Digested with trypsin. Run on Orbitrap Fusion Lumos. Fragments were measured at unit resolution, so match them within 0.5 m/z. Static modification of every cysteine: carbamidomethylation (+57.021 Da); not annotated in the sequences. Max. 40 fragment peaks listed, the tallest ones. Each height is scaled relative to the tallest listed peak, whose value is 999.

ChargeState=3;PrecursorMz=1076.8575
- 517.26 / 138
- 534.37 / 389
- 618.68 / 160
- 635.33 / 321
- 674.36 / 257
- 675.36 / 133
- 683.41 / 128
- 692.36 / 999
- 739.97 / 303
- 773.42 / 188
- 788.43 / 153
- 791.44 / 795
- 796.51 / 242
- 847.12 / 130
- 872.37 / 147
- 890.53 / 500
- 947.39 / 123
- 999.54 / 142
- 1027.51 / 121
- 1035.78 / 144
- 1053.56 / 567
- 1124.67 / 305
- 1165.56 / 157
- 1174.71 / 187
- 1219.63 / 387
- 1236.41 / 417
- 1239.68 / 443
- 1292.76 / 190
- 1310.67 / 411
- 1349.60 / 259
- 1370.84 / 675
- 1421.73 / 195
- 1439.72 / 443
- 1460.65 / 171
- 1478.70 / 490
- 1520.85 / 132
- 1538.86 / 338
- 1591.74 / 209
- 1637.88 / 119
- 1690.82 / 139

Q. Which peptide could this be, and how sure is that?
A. GIDNYEGDTAEALELVVEADAYVVGTPVYR
Posterior probability: 99%
Alternatives: none found

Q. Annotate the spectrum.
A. 517.26 (y4-NH3), 534.37 (y4), 635.33 (y5), 674.36 (y6-H2O or b6-H2O), 692.36 (y6), 739.97 (b14^2), 773.42 (y7-H2O), 791.44 (y7), 796.51 (b15^2), 890.53 (y8), 947.39 (b9-H2O), 1053.56 (y9), 1124.67 (y10), 1165.56 (b11), 1219.63 (b23^2), 1236.41 (b12), 1239.68 (y11), 1292.76 (y12-H2O), 1310.67 (y12), 1349.60 (b13), 1421.73 (y13-H2O), 1439.72 (y13), 1460.65 (b14-H2O), 1478.70 (b14), 1520.85 (y28-H2O^2 or y14-H2O), 1538.86 (y14), 1591.74 (b15), 1637.88 (y15), 1690.82 (b16)

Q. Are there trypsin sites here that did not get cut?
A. Missed sites: 0.

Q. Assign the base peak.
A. The identity of the m/z 692.36 peak is y6: the last 6 residues (GTPVYR), charge 1+.

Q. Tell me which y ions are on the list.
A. y4, y5, y6, y7, y8, y9, y10, y11, y12, y13, y14 and y15.